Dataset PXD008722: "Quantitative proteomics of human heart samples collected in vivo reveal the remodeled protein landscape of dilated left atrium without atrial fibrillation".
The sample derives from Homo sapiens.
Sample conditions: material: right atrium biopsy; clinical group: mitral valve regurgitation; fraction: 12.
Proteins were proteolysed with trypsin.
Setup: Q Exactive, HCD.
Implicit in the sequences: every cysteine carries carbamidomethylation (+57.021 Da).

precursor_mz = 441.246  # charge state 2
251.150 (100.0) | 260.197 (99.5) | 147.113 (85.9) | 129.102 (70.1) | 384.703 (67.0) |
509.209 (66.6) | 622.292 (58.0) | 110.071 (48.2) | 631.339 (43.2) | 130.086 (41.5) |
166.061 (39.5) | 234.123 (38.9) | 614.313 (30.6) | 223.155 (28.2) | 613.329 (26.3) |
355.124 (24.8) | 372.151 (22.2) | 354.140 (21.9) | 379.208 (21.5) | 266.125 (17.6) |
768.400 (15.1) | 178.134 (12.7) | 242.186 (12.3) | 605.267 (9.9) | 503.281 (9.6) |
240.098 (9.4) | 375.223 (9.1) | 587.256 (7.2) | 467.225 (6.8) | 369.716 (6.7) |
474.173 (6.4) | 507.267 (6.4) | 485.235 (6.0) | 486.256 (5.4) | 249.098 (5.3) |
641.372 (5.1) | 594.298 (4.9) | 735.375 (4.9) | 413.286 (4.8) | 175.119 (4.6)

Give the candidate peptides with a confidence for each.
1) LHQQDIK - 99%

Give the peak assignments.
251.150: b2; 260.197: y2; 147.113: y1; 129.102: y1-H2O; 384.703: y6(2+); 509.209: internal-HQQD; 622.292: b5; 110.071: imm(H); 631.339: y5; 130.086: y1-NH3; 614.313: y5-NH3; 223.155: a2; 613.329: y5-H2O; 372.151: internal-QQD; 379.208: b3; 266.125: internal-HQ; 768.400: y6; 242.186: y2-H2O; 605.267: b5-NH3; 503.281: y4; 375.223: y3; 507.267: b4; 485.235: internal-QQDI; 486.256: y4-NH3; 594.298: a5; 735.375: b6

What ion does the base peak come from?
The peak at m/z 251.150 belongs to b2, i.e. the first 2 residues (LH), charge 1+.

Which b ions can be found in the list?
b2, b3, b4, b5 and b6.